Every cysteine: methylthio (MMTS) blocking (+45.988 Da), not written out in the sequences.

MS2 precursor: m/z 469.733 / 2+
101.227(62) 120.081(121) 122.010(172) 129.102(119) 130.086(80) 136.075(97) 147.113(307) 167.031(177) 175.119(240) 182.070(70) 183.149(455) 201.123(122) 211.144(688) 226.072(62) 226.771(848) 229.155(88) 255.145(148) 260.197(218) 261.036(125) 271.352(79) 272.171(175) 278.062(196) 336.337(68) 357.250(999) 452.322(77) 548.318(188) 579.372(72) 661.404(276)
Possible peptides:
1. CQIIYPR, probability 95%
Modifications: only the fixed ones | Calculated mass: 937.4514 Da | Protein: Pachytene checkpoint protein 2 homolog (TRIP13, Q15645) | Measured neutral mass: 937.451 Da | Order not fixed by the main ion series: C1-Q2, I4-Y5
Identified fragments: 661.404 [y5+], 175.119 [y1+], 278.062 [b2+], 548.318 [y4+], 272.171 [y2+], 122.010 [a1+], 255.145 [y2-NH3+], 261.036 [b2-NH3+], 136.075 [imm Y]

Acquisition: The sample derives from Homo sapiens. Sample conditions: strain: HEK293T; material: whole-cell lysate; extract: none (whole-cell digest); pool: Control-PEROXO and HA-PEROXO cells combined, high pH fractionated. Digestion: trypsin. MS/MS acquired on Q Exactive HF-X.